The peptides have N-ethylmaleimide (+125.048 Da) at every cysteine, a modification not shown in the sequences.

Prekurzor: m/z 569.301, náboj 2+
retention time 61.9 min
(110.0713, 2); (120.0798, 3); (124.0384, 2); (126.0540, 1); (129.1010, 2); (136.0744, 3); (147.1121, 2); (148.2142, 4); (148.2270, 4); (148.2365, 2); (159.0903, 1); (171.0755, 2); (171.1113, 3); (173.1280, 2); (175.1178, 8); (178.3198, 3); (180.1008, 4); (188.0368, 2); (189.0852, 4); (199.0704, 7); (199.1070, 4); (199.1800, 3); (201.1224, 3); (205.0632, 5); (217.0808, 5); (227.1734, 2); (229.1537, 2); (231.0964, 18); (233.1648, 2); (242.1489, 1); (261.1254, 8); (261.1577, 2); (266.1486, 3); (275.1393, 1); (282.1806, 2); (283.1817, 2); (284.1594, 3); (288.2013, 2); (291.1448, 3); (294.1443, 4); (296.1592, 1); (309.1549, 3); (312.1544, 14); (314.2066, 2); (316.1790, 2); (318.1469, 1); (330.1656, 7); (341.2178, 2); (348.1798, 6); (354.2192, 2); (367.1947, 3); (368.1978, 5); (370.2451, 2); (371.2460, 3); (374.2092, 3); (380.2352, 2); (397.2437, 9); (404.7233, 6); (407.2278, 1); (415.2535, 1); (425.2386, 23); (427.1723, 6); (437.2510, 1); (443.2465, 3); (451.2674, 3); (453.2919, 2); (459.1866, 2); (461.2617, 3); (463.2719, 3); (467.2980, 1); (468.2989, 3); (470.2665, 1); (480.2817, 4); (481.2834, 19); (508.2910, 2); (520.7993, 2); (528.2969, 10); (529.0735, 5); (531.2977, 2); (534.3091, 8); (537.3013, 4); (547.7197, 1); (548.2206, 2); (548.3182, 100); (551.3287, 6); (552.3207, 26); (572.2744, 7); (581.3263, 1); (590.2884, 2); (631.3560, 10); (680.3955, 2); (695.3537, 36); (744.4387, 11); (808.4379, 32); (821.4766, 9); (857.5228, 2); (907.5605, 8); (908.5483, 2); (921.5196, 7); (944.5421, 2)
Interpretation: ESILM[+15.9949]PYLR
Chance of being right: 0.65
Runners-up: ESLLM[+15.9949]PYLR - 0.35
Observed mass: 1136.587 Da
Fragment ions for the leading candidate:
y4: 548.3182
y5: 695.3537
y6: 808.4379
b4-H2O: 425.2386
b3-H2O: 312.1544
y6-CH4SO: 744.4387
y5-CH4SO: 631.3560
LM[+15.9949] internal: 261.1254
y1: 175.1178
b3: 330.1656
b2-H2O: 199.0704
y7: 921.5196
b5-H2O: 572.2744
y5++: 348.1798
y6++: 404.7233
b2: 217.0808
a2: 189.0852
p-CH4SO++: 537.3013
y4-NH3++: 266.1486
y7++: 461.2617
ILM[+15.9949] internal: 374.2092
b4: 443.2465
SI internal: 201.1224
Imm-Y: 136.0744
y3: 451.2674
IL-CO internal: 199.1800
IL internal: 227.1734
y7-CH4SO: 857.5228
y2: 288.2013
SI-CO internal: 173.1280
y4-NH3: 531.2977
y5-CH4SO++: 316.1790
b5: 590.2884
SIL internal: 314.2066
a4: 415.2535

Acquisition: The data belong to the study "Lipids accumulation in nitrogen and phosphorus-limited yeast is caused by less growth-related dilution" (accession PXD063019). The study covers Yarrowia lipolytica and Rhodotorula toruloides. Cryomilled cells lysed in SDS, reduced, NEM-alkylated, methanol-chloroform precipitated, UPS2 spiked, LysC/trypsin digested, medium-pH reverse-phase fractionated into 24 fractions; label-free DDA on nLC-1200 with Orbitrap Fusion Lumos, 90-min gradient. Sample conditions: strain: IFO0880; material: cells; method: label-free data-dependent acquisition, Orbitrap Fusion Lumos. The proteins were cleaved with trypsin. Method used for fragmentation: HCD.